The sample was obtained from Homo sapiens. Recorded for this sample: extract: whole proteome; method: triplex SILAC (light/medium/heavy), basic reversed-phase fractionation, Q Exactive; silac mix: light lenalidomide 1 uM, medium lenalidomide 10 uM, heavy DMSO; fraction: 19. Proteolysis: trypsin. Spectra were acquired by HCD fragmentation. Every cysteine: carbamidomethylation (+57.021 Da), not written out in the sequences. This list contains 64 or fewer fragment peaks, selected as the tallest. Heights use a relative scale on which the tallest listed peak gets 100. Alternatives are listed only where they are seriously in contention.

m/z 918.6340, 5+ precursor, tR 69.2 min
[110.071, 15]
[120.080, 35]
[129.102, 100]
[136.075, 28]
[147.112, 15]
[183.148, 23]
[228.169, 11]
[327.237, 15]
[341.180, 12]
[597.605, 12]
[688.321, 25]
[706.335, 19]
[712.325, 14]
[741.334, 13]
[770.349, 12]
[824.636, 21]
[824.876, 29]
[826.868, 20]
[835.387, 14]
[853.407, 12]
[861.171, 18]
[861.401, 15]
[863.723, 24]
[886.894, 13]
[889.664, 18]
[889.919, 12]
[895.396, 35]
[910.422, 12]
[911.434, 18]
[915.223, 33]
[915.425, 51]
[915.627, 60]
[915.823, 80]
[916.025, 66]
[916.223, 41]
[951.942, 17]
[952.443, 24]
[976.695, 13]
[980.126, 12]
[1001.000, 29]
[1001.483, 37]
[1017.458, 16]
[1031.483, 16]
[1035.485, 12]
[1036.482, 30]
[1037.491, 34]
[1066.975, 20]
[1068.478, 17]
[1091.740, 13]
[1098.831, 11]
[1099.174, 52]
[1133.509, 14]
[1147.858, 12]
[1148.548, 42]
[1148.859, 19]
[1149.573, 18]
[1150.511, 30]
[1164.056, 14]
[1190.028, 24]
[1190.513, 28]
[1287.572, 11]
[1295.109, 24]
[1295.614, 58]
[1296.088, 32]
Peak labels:
147.11  y1
688.32  y6
835.39  y7
1036.48  y9
1150.51  y10
1287.57  y11
741.33  y13++
826.87  y15++
895.40  y16++
951.94  y17++
1017.46  y18++
712.33  y19+++
1190.03  y21++
1295.11  y23++
863.72  y23+++
1098.83  y29+++
1147.86  y30+++
228.17  b2
327.24  b3
1035.49  b9
1295.61  b11
1001.00  b17++
129.10  y1-H2O
886.89  y16-NH3++
915.22  prec-NH3^5
341.18  internal PDK
706.34  internal PDKTTY
110.07  immonium H
120.08  immonium F
136.08  immonium Y
915.43  prec-NH3^5 13C
915.63  prec-NH3^5 13C2
915.82  prec-NH3^5 13C3
952.44  y17++ 13C
1037.49  y9 13C
Sequences that fit:
1) KVVSCLSTCIFPDKTTYPIDETMIHNGPPHNSNFGYSYAK (prob. 90%)
Mods: only the fixed ones | Calculated monoisotopic mass: 4588.1501 Da | Precursor mass error: -3.6 ppm | Share of listed intensity explained: 59% | Backbone bonds with an ion: 19 of 39 | Measured neutral mass: 4588.134 Da | Order not fixed by the main ion series: K1-V2, S4-C9, P12-Y17, P18-I19, D20-E21, N26-G27, S32-N33, G35-A39